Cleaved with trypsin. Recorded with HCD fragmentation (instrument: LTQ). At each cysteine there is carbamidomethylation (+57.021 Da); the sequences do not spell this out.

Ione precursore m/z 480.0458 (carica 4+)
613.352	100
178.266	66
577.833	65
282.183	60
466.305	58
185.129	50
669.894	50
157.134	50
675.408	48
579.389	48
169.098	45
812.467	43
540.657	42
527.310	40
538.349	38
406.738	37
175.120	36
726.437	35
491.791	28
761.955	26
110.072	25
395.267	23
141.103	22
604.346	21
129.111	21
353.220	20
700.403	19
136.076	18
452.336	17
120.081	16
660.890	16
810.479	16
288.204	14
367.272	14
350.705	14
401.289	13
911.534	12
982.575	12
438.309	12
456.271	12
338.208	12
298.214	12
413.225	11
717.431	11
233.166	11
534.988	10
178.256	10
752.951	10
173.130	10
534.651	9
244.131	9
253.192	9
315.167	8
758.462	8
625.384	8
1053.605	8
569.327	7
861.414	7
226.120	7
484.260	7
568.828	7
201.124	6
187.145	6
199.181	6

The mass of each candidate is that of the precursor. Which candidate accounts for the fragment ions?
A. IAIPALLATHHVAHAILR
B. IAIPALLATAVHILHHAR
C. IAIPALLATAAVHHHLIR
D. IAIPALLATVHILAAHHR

Best fit: C
Matched fragment ions of the b and y series: 17 for A, 17 for B, 26 for C and 15 for D.

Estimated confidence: 0.99
Fragment assignments:
  110.072 Imm-H
  141.103 int(PA-CO)
  157.134 a2
  169.098 int(PA)
  175.120 y1
  185.129 b2
  226.120 int(ATA-H2O)
  244.131 int(ATA)
  282.183 int(AIP)
  288.204 y2
  298.214 b3
  315.167 int(ATAA)
  338.208 y5^2+
  353.220 int(AIPA)
  367.272 a4
  395.267 b4
  401.289 y3
  406.738 y6^2+
  438.309 a5
  456.271 y7^2+
  466.305 b5
  491.791 y8^2+
  527.310 y9^2+
  538.349 y4
  540.657 y15^3+
  568.828 y10-H2O^2+
  569.327 y10-H2O^2+ M+1
  577.833 y10^2+
  579.389 b6
  604.346 y11-H2O^2+
  613.352 y11^2+
  660.890 y12-H2O^2+
  669.894 y12^2+
  675.408 y5
  717.431 y13-H2O^2+
  726.437 y13^2+
  752.951 y14-H2O^2+
  761.955 y14^2+
  810.479 y15^2+
  812.467 y6
  911.534 y7
  982.575 y8
  1053.605 y9